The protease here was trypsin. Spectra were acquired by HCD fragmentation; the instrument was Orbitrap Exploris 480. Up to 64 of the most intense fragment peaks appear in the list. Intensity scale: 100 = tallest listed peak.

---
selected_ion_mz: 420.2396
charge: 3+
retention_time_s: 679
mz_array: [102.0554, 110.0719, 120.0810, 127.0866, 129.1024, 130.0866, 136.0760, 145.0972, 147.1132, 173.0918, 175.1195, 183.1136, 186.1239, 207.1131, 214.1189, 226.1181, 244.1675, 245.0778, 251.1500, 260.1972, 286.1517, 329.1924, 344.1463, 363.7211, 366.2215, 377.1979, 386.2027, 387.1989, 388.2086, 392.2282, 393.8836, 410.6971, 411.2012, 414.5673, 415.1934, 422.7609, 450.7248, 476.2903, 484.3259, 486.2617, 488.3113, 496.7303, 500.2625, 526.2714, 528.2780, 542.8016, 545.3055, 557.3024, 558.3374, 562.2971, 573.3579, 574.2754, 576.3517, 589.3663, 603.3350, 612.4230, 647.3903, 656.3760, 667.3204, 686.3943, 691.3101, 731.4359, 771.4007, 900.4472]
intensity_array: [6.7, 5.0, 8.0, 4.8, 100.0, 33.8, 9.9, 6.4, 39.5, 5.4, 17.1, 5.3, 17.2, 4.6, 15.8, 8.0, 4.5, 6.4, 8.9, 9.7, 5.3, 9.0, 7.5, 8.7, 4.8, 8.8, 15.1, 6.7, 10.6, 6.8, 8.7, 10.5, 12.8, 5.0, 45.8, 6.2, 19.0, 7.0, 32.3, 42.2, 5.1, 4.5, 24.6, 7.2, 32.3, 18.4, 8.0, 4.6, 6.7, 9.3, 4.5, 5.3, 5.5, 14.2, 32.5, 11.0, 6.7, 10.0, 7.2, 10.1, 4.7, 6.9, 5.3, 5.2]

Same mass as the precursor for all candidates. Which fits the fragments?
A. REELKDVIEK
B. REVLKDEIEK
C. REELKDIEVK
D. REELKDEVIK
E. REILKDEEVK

Option D.

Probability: 99%
What each peak is: 102.0554 [immonium E], 129.1024 [y_1-H2O], 130.0866 [y_1-NH3], 147.1132 [y_1], 245.0778 [int DE], 260.1972 [y_2], 286.1517 [b_2], 344.1463 [int DEV], 366.2215 [y_6++], 377.1979 [b_6-H2O++], 386.2027 [b_6++], 387.1989 [a_3], 414.5673 [parent-NH3+++], 415.1934 [b_3], 422.7609 [y_7++], 450.7248 [b_7++], 488.3113 [y_4], 500.2625 [b_8++], 528.2780 [b_4], 542.8016 [y_9-H2O++], 603.3350 [y_5], 656.3760 [b_5], 731.4359 [y_6], 771.4007 [b_6], 900.4472 [b_7]